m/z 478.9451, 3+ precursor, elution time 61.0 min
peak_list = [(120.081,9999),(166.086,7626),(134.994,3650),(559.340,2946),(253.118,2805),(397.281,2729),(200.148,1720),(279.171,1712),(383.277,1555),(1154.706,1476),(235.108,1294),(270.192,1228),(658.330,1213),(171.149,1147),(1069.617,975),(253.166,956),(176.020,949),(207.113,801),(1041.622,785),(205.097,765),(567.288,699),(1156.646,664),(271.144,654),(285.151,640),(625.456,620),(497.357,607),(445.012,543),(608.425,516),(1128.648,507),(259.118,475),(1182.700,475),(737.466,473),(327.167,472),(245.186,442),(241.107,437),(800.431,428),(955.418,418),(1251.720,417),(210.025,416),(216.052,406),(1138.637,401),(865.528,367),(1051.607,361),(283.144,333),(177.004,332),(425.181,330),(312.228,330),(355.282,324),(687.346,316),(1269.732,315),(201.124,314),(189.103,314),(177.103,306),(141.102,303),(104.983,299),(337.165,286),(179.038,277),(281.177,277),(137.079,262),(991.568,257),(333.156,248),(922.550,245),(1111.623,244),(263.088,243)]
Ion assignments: 120.08 = immonium F, 166.09 = y1, 253.12 = y2, 383.28 = b3, 1154.71 = a10, 235.11 = y2-H2O, 270.19 = b2, 1069.62 = b9, 253.17 = b2-NH3, 1041.62 = a9, 205.10 = int GF, 608.43 = b5, 1182.70 = b10, 737.47 = b6, 1251.72 = b11-H2O, 865.53 = b7, 1051.61 = b9-H2O, 355.28 = a3, 687.35 = int PKEQGF, 1269.73 = b11, 201.12 = int IS, 177.10 = int GF-CO, 333.16 = int QGF, 922.55 = b8
Likeliest peptide: IRIPKEQGFISF
Chance of being right: 99%
PTMs: none
Elemental formula: C68H107N17O17
Error: +7.2 ppm
Matched intensity: 53%
Bond coverage: 9 of 11
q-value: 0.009
Taxon: Tenebrio molitor
Order not fixed by the main ion series: I1-R2, P4-K5

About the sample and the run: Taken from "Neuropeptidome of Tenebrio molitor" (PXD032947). Derived from Tenebrio molitor. Peptidomic survey of neuropeptides, neuropeptide-like peptides and protein hormones in the central nervous system of the mealworm beetle, combining transcriptome-based precursor prediction with mass spectrometry. This deposited run is a nanoLC-MS/MS analysis of a nervous tissue extract for peptide identification, without experimental groups. No protease digestion was performed before the peptides were measured. Acquired on Q Exactive.